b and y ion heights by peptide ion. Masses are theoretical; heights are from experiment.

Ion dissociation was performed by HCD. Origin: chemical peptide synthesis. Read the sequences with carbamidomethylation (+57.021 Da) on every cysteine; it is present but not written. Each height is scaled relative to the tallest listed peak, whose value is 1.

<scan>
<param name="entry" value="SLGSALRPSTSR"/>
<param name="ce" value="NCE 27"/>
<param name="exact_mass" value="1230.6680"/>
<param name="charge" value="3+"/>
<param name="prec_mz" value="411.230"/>
<x>572.8253 547.2834 516.2833 487.7725 444.2565 408.7379 201.1234</x>
<i>0.03 0.03 1.00 0.05 0.02 0.01 0.04</i>
<ann>"y11²⁺" "y5" "y10²⁺" "y9²⁺" "y8²⁺" "y7²⁺" "b2"</ann>
</scan>

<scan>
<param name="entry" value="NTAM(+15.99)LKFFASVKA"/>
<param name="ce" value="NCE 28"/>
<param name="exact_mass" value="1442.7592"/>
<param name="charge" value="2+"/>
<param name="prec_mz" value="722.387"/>
<x>1226.6238 1157.6387 1127.5554 1040.5233 1010.6033 969.4863 897.5193 769.4243 677.8630 665.3654 622.3559 614.8416 579.3230 564.2813 547.2545 475.2875 434.1704 404.2504 317.2183 287.1350 218.1499 216.0979</x>
<i>0.33 0.12 0.25 0.16 0.18 0.29 0.26 0.22 0.12 0.22 0.10 0.45 0.13 0.13 0.14 0.18 0.24 0.10 0.07 0.14 1.00 0.39</i>
<ann>"b11" "y10" "b10" "b9" "y9" "b8" "y8" "y7" "b12²⁺" "y12²⁺" "y6" "y11²⁺" "y10²⁺" "b10²⁺" "b5" "y5" "b4" "y4" "y3" "b3" "y2" "b2"</ann>
</scan>

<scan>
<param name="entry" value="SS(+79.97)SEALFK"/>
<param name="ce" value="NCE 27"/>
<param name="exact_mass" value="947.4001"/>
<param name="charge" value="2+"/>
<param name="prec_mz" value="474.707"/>
<x>861.3754 694.3770 607.3450 478.3024 407.2653 347.6921 294.1812 255.0377 147.1128</x>
<i>0.10 0.73 0.72 0.90 0.36 0.04 1.00 0.24 0.83</i>
<ann>"y7" "y6" "y5" "y4" "y3" "y6²⁺" "y2" "b2" "y1"</ann>
</scan>

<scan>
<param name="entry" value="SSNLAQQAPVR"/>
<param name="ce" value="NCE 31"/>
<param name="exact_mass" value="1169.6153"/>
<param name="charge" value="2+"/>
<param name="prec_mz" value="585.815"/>
<x>996.5585 882.5156 769.4315 729.3526 698.3944 601.2940 570.3358 473.2354 442.2773 402.1983 371.2401 289.1143 274.1874 175.1190 175.0713</x>
<i>0.07 0.19 1.00 0.02 0.60 0.02 0.34 0.09 0.34 0.16 0.34 0.27 0.02 0.13 0.05</i>
<ann>"y9" "y8" "y7" "b7" "y6" "b6" "y5" "b5" "y4" "b4" "y3" "b3" "y2" "y1" "b2"</ann>
</scan>

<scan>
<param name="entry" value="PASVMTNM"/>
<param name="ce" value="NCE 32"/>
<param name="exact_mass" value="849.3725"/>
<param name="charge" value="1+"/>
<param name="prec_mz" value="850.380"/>
<x>587.2858 486.2381 365.1489 355.1976 264.1013 256.1292 169.0972</x>
<i>0.09 0.26 0.11 1.00 0.17 0.89 0.36</i>
<ann>"b6" "b5" "y3" "b4" "y2" "b3" "b2"</ann>
</scan>

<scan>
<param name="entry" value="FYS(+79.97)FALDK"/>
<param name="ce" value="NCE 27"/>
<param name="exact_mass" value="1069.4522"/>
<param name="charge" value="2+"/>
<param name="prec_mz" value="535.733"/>
<x>923.3911 760.3277 696.2429 593.3293 478.1374 462.1992 446.2609 375.2238 311.1390 262.1397 147.1128</x>
<i>0.24 1.00 0.05 0.30 0.11 0.16 0.23 0.20 0.43 0.30 0.24</i>
<ann>"y7" "y6" "b5" "y5" "b3" "y7²⁺" "y4" "y3" "b2" "y2" "y1"</ann>
</scan>

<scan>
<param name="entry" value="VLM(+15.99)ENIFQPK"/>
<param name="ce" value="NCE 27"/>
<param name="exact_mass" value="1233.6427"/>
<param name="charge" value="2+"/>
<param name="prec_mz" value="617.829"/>
<x>1022.4976 991.4918 875.4622 746.4196 716.3647 632.3766 568.2944 519.2925 511.7524 372.2242 360.1952 244.1656 213.1598 147.1128</x>
<i>1.00 0.17 0.73 0.36 0.11 0.12 0.64 0.32 0.69 0.18 0.13 0.87 0.39 0.35</i>
<ann>"y8" "b8" "y7" "y6" "b6" "y5" "y9²⁺" "y4" "y8²⁺" "y3" "b3" "y2" "b2" "y1"</ann>
</scan>

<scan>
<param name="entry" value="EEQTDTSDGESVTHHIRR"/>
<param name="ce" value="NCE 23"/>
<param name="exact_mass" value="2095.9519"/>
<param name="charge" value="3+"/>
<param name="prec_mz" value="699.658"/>
<x>919.9406 855.9113 805.3875 747.8740 697.3502 653.8342 603.2256 596.3207 567.8100 503.2887 488.1987 410.2385 387.1510 291.1852 259.0925</x>
<i>0.38 1.00 0.77 0.61 0.39 0.13 0.04 0.16 0.01 0.05 0.06 0.01 0.10 0.02 0.13</i>
<ann>"y16²⁺" "y15²⁺" "y14²⁺" "y13²⁺" "y12²⁺" "y11²⁺" "b5" "y10²⁺" "y9²⁺" "y8²⁺" "b4" "y6²⁺" "b3" "y4²⁺" "b2"</ann>
</scan>